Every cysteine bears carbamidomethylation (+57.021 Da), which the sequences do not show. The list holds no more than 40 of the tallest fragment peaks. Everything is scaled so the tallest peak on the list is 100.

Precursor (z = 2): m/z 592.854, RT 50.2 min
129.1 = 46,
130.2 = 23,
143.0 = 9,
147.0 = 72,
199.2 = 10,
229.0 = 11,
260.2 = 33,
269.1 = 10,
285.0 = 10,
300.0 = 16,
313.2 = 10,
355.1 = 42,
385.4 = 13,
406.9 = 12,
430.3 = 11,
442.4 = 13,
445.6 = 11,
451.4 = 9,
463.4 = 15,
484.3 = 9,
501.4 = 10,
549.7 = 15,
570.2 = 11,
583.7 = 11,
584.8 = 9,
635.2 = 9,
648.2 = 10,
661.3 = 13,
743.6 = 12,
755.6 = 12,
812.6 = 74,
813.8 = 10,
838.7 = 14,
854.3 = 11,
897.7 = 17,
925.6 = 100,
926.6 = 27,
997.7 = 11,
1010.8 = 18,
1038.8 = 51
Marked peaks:
m/z 147.0: y1 +K
m/z 260.2: y2 +I
m/z 430.3: y4 +GL
m/z 501.4: y5 +A
m/z 743.6: y7 +EI
m/z 313.2: b3 +GRV
m/z 442.4: b4 +E
m/z 755.6: b7 +EIA
m/z 812.6: b8 +G
m/z 406.9: b8 2+
m/z 925.6: b9 +L
m/z 463.4: b9 2+
m/z 1038.8: b10 +I
m/z 129.1: y1-H2O
m/z 897.7: a9
m/z 1010.8: a10
m/z 813.8: b8 isotope
m/z 926.6: b9 isotope
Proposed sequence: GRVEEIAGLIK (confident)
PTMs: none | Calculated mass: 1183.6925 Da | Explained intensity: 65% | Bond coverage: 7 of 10 | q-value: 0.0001 | Organism: Methylorubrum extorquens | Observed mass: 1183.693 Da | Residues whose order the peaks leave open: G1-V3, E5-I6

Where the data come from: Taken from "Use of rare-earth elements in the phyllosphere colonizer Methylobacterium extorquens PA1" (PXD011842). Taxonomy: Methylorubrum extorquens PA1. Conditions of this sample: strain: PA1; material: bacterial cells. Digestion of the proteins employed trypsin. The measurements used Orbitrap Fusion as the mass spectrometer and HCD for fragmentation. Fragment tolerance: 0.5 m/z.